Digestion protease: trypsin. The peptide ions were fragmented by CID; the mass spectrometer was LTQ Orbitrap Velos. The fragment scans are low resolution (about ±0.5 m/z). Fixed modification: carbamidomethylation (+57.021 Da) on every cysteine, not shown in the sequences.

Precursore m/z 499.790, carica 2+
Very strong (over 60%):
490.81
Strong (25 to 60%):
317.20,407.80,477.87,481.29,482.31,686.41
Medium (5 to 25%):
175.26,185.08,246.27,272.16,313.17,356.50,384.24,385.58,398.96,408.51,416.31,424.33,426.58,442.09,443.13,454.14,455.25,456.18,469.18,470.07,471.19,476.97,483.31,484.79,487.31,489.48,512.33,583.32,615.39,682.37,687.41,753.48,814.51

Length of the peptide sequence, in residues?
A total of 10 residues.

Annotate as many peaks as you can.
{"prec-H2O++": 490.81, "y_7": 686.41, "y_3": 317.20, "y_8++": 407.80, "y_5": 487.31, "y_6": 615.39, "y_4": 416.31, "b_7": 682.37, "y_8": 814.51, "b_3": 313.17, "b_4": 384.24, "y_7 13C": 687.41, "y_1": 175.26, "b_6": 583.32, "b_8": 753.48, "y_2": 246.27, "b_2": 185.08, "b_5": 512.33}

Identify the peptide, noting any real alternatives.
* IAQAQAVAAR: almost certain, 99%